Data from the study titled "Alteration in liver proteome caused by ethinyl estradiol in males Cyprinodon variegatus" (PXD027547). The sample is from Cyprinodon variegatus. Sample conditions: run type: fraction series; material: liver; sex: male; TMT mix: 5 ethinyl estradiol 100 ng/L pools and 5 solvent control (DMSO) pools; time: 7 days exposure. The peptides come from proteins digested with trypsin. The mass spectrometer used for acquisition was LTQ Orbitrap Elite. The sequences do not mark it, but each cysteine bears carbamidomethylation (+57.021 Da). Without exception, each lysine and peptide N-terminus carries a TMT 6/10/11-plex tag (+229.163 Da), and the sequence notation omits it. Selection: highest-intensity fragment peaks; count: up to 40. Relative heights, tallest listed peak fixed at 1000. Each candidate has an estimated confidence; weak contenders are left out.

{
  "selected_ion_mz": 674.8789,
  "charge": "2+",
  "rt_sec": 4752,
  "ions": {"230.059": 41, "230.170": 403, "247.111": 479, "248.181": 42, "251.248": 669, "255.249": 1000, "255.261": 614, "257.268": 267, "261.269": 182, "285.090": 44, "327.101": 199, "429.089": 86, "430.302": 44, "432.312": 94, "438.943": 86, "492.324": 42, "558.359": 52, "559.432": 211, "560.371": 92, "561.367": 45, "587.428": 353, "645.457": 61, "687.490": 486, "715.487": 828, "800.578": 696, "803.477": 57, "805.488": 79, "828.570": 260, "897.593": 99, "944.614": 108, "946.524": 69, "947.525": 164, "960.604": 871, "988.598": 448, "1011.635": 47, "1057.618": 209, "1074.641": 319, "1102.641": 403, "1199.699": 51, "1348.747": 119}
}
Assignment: KQICNPM [98%]
Mods: only the fixed ones
Formula: C52[13C]8H103N13[15N]2O15S2
Calculated monoisotopic mass: 1347.7409 Da
Precursor mass error: +1.8 ppm
Intensity explained: 54%
Backbone bonds with an ion: 6 of 6
Protein: Alanine--glyoxylate aminotransferase 2, mitochondrial (A0A3Q2D6X2)
Order not fixed by the main ion series: none
Annotated peaks:
a4 960.604
b2 715.487
a3 800.578
a2 687.490
y2 247.111
b4 988.598
intact tag 230.170
b5 1102.641
b1 587.428
b3 828.570
a1 559.432
parent 1348.747
b6 1199.699